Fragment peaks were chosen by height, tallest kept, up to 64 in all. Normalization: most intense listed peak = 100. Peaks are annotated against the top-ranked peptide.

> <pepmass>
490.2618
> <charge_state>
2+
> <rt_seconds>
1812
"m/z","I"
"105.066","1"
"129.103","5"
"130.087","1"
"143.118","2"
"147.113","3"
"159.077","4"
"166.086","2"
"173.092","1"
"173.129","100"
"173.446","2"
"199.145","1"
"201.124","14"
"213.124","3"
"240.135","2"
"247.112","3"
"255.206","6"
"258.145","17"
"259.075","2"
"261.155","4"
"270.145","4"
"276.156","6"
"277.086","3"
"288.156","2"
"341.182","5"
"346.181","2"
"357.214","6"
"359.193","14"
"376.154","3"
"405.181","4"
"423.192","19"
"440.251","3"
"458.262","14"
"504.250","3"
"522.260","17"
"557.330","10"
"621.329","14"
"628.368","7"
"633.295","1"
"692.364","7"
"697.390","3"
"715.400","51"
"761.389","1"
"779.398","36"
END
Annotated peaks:
  147.11 y(1)
  276.16 y(2)
  423.19 y(3)
  522.26 y(4)
  621.33 y(5)
  692.36 y(6)
  779.40 y(7)
  201.12 b(2)
  288.16 b(3)
  359.19 b(4)
  458.26 b(5)
  557.33 b(6)
  129.10 y(1)-18
  130.09 y(1)-17
  258.15 y(2)-18
  405.18 y(3)-18
  504.25 y(4)-18
  628.37 y(6)-64
  715.40 y(7)-64
  761.39 y(7)-18
  270.15 b(3)-18
  341.18 b(4)-18
  440.25 b(5)-18
  173.13 a(2)
  159.08 SA internal
  199.15 VV internal
  247.11 VM(+15.99) internal
  259.08 M(+15.99)E-18 internal
  277.09 M(+15.99)E internal
  346.18 VVM(+15.99) internal
  357.21 SAVV internal
  376.15 VM(+15.99)E internal
Shortlist:
1. SISAVVM(+15.99)EK, 0.99
Backbone bonds with an ion: 7 of 8; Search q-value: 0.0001; Protein match: Bridge-like lipid transfer protein family member 1 (BLTP1, Q2LD37); Residues: 2519-2527; Taxon: Homo sapiens; Precursor neutral mass: 978.509 Da

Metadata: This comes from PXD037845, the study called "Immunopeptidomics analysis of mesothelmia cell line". Species sampled: Homo sapiens. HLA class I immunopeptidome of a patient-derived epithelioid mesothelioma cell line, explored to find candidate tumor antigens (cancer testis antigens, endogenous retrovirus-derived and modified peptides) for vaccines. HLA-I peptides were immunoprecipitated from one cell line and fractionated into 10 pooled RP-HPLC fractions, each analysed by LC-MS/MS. No protease digestion was performed before the peptides were measured. The instrument used was Orbitrap Fusion.